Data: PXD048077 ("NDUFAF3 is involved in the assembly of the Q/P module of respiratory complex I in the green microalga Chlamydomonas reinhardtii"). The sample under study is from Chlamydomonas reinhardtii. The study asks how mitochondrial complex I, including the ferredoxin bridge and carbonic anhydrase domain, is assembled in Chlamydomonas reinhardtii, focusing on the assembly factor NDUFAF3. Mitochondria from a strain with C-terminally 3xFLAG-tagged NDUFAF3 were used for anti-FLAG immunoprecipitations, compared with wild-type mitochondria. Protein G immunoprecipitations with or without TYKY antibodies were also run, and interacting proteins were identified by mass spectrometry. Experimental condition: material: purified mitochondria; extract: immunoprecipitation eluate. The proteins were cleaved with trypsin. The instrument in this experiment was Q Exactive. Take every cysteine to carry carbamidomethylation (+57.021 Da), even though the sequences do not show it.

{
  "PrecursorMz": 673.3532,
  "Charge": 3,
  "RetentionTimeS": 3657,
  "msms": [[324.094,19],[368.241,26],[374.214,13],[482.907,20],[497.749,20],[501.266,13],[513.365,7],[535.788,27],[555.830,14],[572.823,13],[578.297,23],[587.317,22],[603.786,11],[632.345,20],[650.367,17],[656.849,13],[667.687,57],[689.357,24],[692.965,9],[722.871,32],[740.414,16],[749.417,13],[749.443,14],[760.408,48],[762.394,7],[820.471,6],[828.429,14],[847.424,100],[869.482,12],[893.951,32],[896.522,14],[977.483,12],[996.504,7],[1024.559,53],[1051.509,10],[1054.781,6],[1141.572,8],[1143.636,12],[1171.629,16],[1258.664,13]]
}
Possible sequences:
* VGAVHSVVFAGFSADSLAQR [0.90]
Calculated monoisotopic mass: 2017.0381 Da | Share of listed intensity explained: 57% | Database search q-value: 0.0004 | From protein: Acetyl-coenzyme A synthetase (CHLRE_07g353450v5, A8JFR9) | Protein's organism: Chlamydomonas reinhardtii | Neutral mass: 2017.038 Da | Stretches of unproven order: V1-V7, F9-A10, S16-L17, A18-R20
Ion assignments:
y3	374.214
y9(2+)	497.749
b7-H2O	632.345
b7	650.367
prec-NH3(3+)	667.687
y6	689.357
b15(2+)	722.871
b8	749.443
y7	760.408
y8	847.424
y9-NH3	977.483
b11	1024.559
y10	1051.509
a12	1143.636
b12	1171.629
b13	1258.664